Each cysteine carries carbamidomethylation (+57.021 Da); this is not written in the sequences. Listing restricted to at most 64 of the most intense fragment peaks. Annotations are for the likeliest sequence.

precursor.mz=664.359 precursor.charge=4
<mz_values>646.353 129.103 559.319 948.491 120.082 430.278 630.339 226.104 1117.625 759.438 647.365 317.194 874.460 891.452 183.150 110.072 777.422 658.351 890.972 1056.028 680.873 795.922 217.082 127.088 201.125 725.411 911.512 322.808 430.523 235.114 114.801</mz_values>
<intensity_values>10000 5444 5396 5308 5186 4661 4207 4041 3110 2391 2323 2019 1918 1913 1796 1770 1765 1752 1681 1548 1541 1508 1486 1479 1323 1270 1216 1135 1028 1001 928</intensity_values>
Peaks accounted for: 317.19 is y3 +AAR, 430.28 is y4 +I, 559.32 is y5 +E, 646.35 is y6 +S, 759.44 is y7 +L, 874.46 is y8 +D, 630.34 is b6, 891.45 is b9 +FGG, 1117.63 is b11 +LL, 680.87 is b13 2+ +KD, 890.97 is b17 2+, 948.49 is b18 2+ +D, 795.92 is b15-H2O 2+, 201.13 is int(LS), 217.08 is int(TD), 120.08 is imm. F
Match: RTPFGAFGGLLKDFTATDLSEIAAR (high, 90%)
Elemental formula: C120H188N32O36; Share of listed intensity explained: 65%; Bond coverage: 10 of 24; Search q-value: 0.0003; From protein: 3-ketoacyl-CoA thiolase, mitochondrial (ACAA2, A0A6J0VCB2); Species: Pogona vitticeps; Order not shown by the fragments: R1-A6, F7-G9, K12-D13, F14-T17, A23-R25

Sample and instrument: Species listed for the study: Anolis carolinensis and Pogona vitticeps. Sample details: material: back skin. Digested with trypsin. Instrument used: Orbitrap Exploris 480. Fragmentation used: HCD.